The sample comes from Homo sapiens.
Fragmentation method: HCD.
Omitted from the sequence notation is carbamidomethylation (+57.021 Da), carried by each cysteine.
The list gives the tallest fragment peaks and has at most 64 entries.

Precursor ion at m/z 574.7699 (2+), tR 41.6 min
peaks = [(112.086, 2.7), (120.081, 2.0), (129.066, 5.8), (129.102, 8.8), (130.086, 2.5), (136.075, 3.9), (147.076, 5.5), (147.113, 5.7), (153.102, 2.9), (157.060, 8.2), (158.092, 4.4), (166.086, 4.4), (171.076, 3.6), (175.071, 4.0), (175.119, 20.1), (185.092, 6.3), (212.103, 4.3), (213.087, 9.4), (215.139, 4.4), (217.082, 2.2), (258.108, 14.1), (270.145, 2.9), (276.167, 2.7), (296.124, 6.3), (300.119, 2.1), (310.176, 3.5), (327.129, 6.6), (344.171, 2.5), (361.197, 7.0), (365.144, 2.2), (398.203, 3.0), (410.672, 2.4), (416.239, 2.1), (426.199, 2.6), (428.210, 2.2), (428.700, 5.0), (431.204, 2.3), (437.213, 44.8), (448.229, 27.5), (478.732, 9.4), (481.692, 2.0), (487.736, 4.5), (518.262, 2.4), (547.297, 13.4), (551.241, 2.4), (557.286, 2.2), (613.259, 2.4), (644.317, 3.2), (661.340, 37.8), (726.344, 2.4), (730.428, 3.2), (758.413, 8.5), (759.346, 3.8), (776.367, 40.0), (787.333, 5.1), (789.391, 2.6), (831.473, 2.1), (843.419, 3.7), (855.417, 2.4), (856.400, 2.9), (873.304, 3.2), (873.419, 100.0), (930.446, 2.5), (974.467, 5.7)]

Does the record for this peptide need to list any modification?
No, nothing to report.

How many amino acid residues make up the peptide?
10 residues.

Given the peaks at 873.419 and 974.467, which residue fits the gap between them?
A gap of 101.048 fits threonine (T), residue mass 101.048.

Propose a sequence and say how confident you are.
SSTPDNVSWR, 99%

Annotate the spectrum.
imm(R-NH3) = 112.086; a2 = 147.076; b2-H2O = 157.060; y1-NH3 = 158.092; b2 = 175.071; y1 = 175.119; int(PD-CO) = 185.092; int(PD) = 213.087; b3-H2O = 258.108; int(PDN) = 327.129; y2-NH3 = 344.171; y2 = 361.197; int(PDNV) = 426.199; y7-H2O++ = 428.210; y7-NH3++ = 428.700; y3-NH3 = 431.204; y7++ = 437.213; y3 = 448.229; y8-H2O++ = 478.732; y8++ = 487.736; y4 = 547.297; y5-NH3 = 644.317; y5 = 661.340; y6-NH3 = 759.346; y6 = 776.367; y7-H2O = 855.417; y7-NH3 = 856.400; y7 = 873.419; y8 = 974.467